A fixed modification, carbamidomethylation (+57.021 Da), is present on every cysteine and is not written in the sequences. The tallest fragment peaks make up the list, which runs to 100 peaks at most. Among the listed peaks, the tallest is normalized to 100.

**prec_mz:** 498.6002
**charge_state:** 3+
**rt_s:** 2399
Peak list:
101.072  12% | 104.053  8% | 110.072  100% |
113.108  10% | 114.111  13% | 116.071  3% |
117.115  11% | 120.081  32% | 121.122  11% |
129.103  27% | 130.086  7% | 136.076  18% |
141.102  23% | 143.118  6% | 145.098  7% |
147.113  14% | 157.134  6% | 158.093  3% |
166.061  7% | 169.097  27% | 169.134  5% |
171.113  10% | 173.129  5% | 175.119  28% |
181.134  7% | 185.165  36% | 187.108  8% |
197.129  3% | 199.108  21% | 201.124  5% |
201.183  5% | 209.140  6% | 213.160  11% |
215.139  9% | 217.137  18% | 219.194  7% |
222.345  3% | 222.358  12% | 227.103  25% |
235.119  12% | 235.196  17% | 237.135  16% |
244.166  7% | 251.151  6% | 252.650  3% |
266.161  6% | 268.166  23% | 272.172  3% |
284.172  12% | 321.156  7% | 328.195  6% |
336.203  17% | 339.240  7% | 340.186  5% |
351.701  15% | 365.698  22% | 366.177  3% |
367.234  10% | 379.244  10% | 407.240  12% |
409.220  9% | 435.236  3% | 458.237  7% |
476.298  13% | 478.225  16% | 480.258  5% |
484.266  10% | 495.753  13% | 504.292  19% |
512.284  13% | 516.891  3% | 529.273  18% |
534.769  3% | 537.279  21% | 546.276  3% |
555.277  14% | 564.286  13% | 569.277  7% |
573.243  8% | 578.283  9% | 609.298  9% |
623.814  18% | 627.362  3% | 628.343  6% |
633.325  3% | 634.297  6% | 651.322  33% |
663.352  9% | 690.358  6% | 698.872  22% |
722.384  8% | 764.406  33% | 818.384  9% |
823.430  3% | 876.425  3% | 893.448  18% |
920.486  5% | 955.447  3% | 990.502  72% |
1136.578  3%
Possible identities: {"PAVVHPELNGAAYR": "99%"}
Calculated monoisotopic mass: 1492.7787 Da
Mass error: +0.1 ppm
Share of listed intensity explained: 56%
Bonds covered: 12 of 13
Protein match: C-terminal-binding protein 1 (CTBP1, Q13363)
Precursor neutral mass: 1492.779 Da
Residues the ladder does not order: A12-Y13
Peak labels:
110.07 → H immonium
136.08 → Y immonium
141.10 → a2
143.12 → int(AV-CO)
158.09 → y1-NH3
169.10 → b2
171.11 → int(AV)
175.12 → y1
199.11 → int(PE-CO)
209.14 → int(VH-CO)
227.10 → int(PE)
235.12 → int(HP)
237.14 → int(VH)
252.65 → b5 2+
268.17 → b3
321.16 → y2-NH3
336.20 → int(VVH)
339.24 → a4
340.19 → int(PEL)
365.70 → b7 2+
367.23 → b4
407.24 → int(AVVH)
409.22 → y3
476.30 → a5
480.26 → y4
495.75 → y9 2+
504.29 → b5
537.28 → y5
555.28 → y10-H2O 2+
564.29 → y10 2+
634.30 → y6-NH3
651.32 → y6
663.35 → y12 2+
690.36 → y13-NH3 2+
698.87 → y13 2+
764.41 → y7
876.43 → y8-NH3
893.45 → y8
990.50 → y9

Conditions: Species: Homo sapiens. The sample: material: kidney tissue; method: LC-MS/MS, Q Exactive HF. Fragmented by HCD.